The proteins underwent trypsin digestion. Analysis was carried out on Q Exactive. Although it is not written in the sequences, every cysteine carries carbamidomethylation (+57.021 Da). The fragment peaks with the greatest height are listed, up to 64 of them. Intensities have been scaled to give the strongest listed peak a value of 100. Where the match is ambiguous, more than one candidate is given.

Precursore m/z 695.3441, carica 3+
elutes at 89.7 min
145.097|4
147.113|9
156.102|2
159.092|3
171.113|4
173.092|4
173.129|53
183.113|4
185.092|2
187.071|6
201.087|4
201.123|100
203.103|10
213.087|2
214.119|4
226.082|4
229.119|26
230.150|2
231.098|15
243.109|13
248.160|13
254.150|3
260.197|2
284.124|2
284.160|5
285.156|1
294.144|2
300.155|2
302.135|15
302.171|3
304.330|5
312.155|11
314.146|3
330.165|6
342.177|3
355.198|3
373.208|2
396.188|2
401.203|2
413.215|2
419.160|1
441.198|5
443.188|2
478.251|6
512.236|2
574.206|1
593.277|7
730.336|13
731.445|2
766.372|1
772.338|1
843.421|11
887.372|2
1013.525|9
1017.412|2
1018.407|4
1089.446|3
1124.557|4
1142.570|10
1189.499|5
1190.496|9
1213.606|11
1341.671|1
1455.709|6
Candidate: DLTEAVNQAEGIIHDTETK - 99%
Mods: none | Molecular formula: C87H142N24O35 | Calculated monoisotopic mass: 2083.0069 Da | Explained intensity: 73% | Bonds covered: 13 of 18 | Termini: one end was not made by the enzyme | Stretches of unproven order: D1-L2, E4-V6, G11-I12, T16-E17
Annotation:
ion	m/z
y1	147.113
AV internal	171.113
EA-CO internal	173.092
EG internal	187.071
EA internal	201.087
a2	201.123
TE-CO internal	203.103
TE-H2O internal	213.087
VN internal	214.119
b2	229.119
y2-H2O	230.150
TE internal	231.098
NQ internal	243.109
y2	248.160
TEA-H2O internal	284.124
AVN internal	285.156
EAV internal	300.155
TEA internal	302.135
a3	302.171
b3-H2O	312.155
NQA internal	314.146
b3	330.165
VNQ internal	342.177
TEAV internal	401.203
AVNQ internal	413.215
b4-H2O	441.198
NQAE internal	443.188
y4	478.251
b5-H2O	512.236
y5	593.277
y6	730.336
y7	843.421
y9	1013.525
y10-H2O	1124.557
y10	1142.570
y11	1213.606
y12	1341.671
y13	1455.709